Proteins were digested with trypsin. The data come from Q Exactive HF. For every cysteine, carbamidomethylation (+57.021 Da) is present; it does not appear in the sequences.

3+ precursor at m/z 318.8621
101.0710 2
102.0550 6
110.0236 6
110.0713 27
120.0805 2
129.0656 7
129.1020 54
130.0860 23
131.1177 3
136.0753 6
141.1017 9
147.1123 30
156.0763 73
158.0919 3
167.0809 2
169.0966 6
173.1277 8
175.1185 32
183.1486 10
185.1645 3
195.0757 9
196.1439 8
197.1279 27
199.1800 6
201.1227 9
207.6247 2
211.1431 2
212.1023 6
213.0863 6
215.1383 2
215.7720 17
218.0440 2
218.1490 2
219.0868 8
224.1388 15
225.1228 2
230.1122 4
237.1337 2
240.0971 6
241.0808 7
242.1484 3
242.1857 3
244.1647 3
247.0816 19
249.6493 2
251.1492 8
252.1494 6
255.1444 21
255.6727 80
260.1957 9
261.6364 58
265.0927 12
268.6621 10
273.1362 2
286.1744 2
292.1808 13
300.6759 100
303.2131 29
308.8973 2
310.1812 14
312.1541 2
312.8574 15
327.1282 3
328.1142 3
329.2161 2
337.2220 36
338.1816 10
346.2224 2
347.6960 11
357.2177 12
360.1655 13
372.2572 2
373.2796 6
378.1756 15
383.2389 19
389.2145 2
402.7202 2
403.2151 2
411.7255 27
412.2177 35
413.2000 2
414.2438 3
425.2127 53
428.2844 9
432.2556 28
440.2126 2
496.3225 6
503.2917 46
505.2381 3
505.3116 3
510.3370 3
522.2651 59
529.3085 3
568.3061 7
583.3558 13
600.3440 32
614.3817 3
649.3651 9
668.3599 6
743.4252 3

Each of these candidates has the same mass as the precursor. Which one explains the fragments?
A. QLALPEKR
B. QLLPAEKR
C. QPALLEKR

Option: B; peptide: QLLPAEKR. b and y ions matched in the spectrum: 6 for A, 9 for B and 3 for C.

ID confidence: 99%
What each peak is:
300.6759  y5^2+
503.2917  y4
337.2220  b3-H2O
175.1185  y1
600.3440  y5
303.2131  y2
432.2556  y3
224.1388  b2-H2O
312.8574  prec-H2O^3+
357.2177  y6^2+
102.0550  imm. E
252.1494  y4^2+
505.3116  b5-H2O
414.2438  y3-H2O
242.1484  b2
158.0919  y1-NH3
101.0710  a1
225.1228  b2-NH3
207.6247  y3-H2O^2+